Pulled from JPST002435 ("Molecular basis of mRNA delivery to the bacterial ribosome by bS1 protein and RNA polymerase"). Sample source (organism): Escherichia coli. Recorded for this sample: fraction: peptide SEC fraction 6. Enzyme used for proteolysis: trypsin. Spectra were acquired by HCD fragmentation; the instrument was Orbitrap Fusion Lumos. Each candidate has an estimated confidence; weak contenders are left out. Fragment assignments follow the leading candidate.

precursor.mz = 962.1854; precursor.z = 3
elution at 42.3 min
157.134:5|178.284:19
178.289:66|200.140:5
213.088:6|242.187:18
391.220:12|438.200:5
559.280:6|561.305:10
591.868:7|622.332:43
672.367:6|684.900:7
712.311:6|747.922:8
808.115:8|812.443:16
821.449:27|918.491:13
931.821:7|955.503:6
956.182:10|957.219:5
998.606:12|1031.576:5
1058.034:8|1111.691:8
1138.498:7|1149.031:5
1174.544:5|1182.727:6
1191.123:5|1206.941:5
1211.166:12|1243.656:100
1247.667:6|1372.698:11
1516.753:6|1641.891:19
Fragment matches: PD internal at 213.088 | IK internal at 242.187 | y3 at 391.220 | b5 at 561.305 | b11²⁺ at 591.868 | y11²⁺ at 622.332 | b6-NH3 at 672.367 | b13²⁺ at 684.900 | b15-H2O²⁺ at 747.922 | b16-H2O²⁺ at 812.443 | b16²⁺ at 821.449 | y8 at 918.491 | p-H2O³⁺ at 956.182 | b9 at 998.606 | y9 at 1031.576 | b10 at 1111.691 | b11 at 1182.727 | b23²⁺ at 1191.123 | y11 at 1243.656 | b24²⁺ at 1247.667 | y12 at 1372.698 | y14 at 1516.753 | b16 at 1641.891
Potential peptides:
1. YGLNIKPVILAADGSEPDLSQQALTE(+14.02)K, 0.40
Neutral mass: 2883.534 Da